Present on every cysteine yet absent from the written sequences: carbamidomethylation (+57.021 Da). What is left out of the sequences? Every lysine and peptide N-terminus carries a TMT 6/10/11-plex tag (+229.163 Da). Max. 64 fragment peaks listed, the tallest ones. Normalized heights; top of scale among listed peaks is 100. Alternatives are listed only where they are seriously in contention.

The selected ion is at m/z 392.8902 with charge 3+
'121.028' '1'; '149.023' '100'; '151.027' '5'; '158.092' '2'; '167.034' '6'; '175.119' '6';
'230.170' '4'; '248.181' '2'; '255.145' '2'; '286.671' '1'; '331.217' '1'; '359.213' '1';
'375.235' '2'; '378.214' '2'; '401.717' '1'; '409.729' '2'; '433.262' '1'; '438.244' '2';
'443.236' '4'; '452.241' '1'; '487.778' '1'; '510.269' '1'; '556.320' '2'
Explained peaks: 175.119: y1 +R | 375.235: y3 +TV | 409.729: y7(2+) | 359.213: b1 +E | 286.671: b3(2+) +GR | 401.717: b5(2+) +TE | 452.241: b6(2+) +T | 158.092: y1-NH3 | 443.236: b6-H2O(2+) | 331.217: a1 | 230.170: whole tag
Top hit: EGRTETVR
Confidence: 90%
Elemental formula: C45[13C]4H86N15[15N]O17
Monoisotopic mass: 1175.6461 Da
Intensity explained: 17%
Bond coverage: 5 of 7
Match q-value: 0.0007
Neutral mass: 1175.649 Da
Order taken from the database: G2-R3, T4-E5

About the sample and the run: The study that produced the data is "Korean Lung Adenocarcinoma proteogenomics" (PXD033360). Taxonomy: Homo sapiens. The sample: material: lung tissue; clinical group: never-smoker lung adenocarcinoma without EGFR or ALK alteration; extract: tryptic peptides, high-pH reversed-phase fraction, global proteome; fraction: 3. The peptides come from proteins digested with trypsin. Precursors were fragmented using HCD; instrument: Q Exactive.